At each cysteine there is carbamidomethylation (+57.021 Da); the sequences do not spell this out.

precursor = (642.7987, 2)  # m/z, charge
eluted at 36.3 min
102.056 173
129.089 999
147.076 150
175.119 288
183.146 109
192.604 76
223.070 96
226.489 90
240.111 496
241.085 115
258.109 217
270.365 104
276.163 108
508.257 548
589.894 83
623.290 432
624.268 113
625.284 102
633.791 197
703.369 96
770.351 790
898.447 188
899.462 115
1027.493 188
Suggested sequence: EQEKFDTMTR
Probability correct: 99%
Also possible: none found
Molecular formula: C53H85N15O20S | Calculated mass: 1283.5816 Da | Intensity explained: 53% | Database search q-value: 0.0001 | Organism: Streptococcus pneumoniae | Residues whose order the peaks leave open: E1-Q2, T7-T9
Labelled peaks: 102.06 a1, 175.12 y1, 241.09 b2-NH3, 258.11 b2, 508.26 y4, 623.29 y5, 633.79 prec-H2O++, 770.35 y6, 898.45 y7, 1027.49 y8

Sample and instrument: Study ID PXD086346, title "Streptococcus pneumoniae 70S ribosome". The sample derives from Streptococcus pneumoniae TIGR4. Conditions of this sample: strain: TIGR4; material: purified 70S ribosome; extract: in-gel trypsin digest, three gel slices. Cleaved with trypsin. Run on Q Exactive HF.